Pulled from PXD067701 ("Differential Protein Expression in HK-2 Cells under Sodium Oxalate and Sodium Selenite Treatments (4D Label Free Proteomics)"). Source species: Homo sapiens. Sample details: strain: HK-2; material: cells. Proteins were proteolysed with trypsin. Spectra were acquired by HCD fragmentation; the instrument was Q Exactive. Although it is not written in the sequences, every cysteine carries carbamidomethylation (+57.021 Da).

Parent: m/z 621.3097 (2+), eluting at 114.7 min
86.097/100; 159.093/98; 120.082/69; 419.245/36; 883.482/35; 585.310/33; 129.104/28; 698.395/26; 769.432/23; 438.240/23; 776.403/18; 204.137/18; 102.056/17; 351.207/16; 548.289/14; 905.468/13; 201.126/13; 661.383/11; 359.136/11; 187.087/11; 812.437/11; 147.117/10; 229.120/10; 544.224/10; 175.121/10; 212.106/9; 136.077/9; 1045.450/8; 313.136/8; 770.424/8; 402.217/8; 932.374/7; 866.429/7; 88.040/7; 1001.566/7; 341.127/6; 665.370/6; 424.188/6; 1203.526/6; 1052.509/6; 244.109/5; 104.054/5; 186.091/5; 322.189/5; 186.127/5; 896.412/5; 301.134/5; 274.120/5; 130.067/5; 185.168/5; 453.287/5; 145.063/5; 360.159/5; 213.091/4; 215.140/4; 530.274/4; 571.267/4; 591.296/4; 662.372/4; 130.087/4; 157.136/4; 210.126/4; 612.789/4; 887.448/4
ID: DGWNAIFSFGK
Estimated probability: 0.99
Formula: C59H80N14O16 | Intensity explained: 62% | Backbone bonds with an ion: 8 of 10 | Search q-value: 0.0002 | From protein: Sterol 26-hydroxylase, mitochondrial (CYP27A1, Q02318) | Protein positions: 273-283 | Observed mass: 1240.605 Da | Peptide ends: one end was not made by the enzyme | Residues the ladder does not order: D1-W3
Peak annotations:
mz,ion
86.097,L/I immonium
88.040,a1
120.082,F immonium
129.104,y1-H2O
130.087,y1-NH3
145.063,a2
147.117,y1
159.093,W immonium
186.091,internal-NA
186.127,y2-H2O
204.137,y2
244.109,internal-GW
301.134,internal-WN
341.127,b3-H2O
351.207,y3
359.136,b3
438.240,y4
544.224,b5
585.310,y5
612.789,precursor-NH3++
698.395,y6
769.432,y7
883.482,y8